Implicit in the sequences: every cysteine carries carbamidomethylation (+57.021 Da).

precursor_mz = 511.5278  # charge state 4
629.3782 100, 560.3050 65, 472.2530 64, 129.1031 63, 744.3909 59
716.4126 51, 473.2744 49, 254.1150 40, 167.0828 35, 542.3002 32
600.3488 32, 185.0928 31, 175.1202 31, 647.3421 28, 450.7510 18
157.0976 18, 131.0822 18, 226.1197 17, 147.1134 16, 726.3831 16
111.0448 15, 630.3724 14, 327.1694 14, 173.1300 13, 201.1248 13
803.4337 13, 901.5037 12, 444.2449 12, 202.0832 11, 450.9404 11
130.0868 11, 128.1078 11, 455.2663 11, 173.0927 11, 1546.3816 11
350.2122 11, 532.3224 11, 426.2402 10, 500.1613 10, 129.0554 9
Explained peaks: 147.1134: y1 +K | 473.2744: y5 | 560.3050: y6 +S | 647.3421: y7 +S | 744.3909: y8 +P | 472.2530: b4 | 600.3488: b5 +K | 350.2122: b6^2 +V | 129.1031: y1-H2O | 130.0868: y1-NH3 | 201.1248: y2-NH3 | 455.2663: y5-H2O | 542.3002: y6-H2O | 726.3831: y8-H2O | 327.1694: internal-PSAA | 444.2449: internal-VTDK
Proposed sequence: RVTDKVLTANSNPSSPSAAK
Reliability: 90%
Other contenders: -
Molecular formula: C85H147N27O31 | Theoretical neutral mass: 2042.0756 Da | Precursor error: +3.2 ppm | Backbone bonds with an ion: 8 of 19 | Source protein: MRG/MORF4L-binding protein (MRGBP, Q9NV56) | Location: 181-200 | Taxon: Homo sapiens | Order not shown by the fragments: R1-D4, L7-N12, P16-A19

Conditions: This one is from Homo sapiens. How were the ions fragmented? By HCD.